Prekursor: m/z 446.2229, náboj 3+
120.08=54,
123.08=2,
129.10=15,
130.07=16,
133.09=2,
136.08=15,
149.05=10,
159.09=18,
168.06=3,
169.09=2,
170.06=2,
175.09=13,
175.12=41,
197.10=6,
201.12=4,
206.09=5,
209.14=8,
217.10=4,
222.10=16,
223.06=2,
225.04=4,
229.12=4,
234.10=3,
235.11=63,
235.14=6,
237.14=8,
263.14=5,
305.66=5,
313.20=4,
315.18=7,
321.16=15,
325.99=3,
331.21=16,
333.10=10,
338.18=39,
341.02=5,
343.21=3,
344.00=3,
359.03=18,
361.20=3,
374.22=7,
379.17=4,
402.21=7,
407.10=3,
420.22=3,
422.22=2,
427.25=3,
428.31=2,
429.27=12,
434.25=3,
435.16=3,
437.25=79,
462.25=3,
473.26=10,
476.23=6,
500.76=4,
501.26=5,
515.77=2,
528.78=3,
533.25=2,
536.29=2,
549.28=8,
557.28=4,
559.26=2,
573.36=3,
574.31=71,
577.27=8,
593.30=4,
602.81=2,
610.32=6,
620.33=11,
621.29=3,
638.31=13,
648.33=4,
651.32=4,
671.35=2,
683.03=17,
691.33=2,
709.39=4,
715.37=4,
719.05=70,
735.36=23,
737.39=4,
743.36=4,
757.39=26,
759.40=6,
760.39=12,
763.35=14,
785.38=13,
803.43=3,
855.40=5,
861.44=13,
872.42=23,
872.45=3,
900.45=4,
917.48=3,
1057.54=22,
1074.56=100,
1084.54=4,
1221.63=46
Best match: DFGRTWHVYR
Certainty: high, 99%
Modifications: none
Elemental formula: C62H85N19O15
Calculated monoisotopic mass: 1335.6473 Da
Error: -0.3 ppm
Matched intensity: 60%
Cleavages seen: 8 of 9
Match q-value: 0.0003
Source protein: Laminin subunit beta-2 (LAMB2, P55268)
Measured neutral mass: 1335.647 Da
Assigned peaks: 175.12 [y1], 338.18 [y2], 437.25 [y3], 574.31 [y4], 760.39 [y5], 861.44 [y6], 1074.56 [y8], 1221.63 [y9], 476.23 [b4], 577.27 [b5], 763.35 [b6], 321.16 [y2-17], 420.22 [y3-17], 557.28 [y4-17], 743.36 [y5-17], 422.22 [y6-18^2], 500.76 [y7-17^2], 1057.54 [y8-17], 528.78 [y8-18^2], 602.81 [y9-17^2], 559.26 [b5-18], 235.11 [a2], 549.28 [a5], 735.36 [a6], 209.14 [internal HV-28], 235.14 [internal VY-28], 237.14 [internal HV], 263.14 [internal VY], 315.18 [internal GRT], 361.20 [internal FGR], 462.25 [internal FGRT], 501.26 [internal GRTW], 120.08 [immonium F], 136.08 [immonium Y], 159.09 [immonium W]

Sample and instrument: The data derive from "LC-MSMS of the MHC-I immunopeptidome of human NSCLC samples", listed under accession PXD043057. Source species: Homo sapiens. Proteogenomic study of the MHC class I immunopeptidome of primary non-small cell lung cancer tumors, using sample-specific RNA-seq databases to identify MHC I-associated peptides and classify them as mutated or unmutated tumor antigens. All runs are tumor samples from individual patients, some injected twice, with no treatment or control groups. Experimental condition: material: lung tumor tissue; clinical group: non-small cell lung carcinoma; extract: MHC class I immunoprecipitation (W6/32), eluted peptides. The analysis was done without digesting the sample with a protease. Analysis was carried out on orbitrap.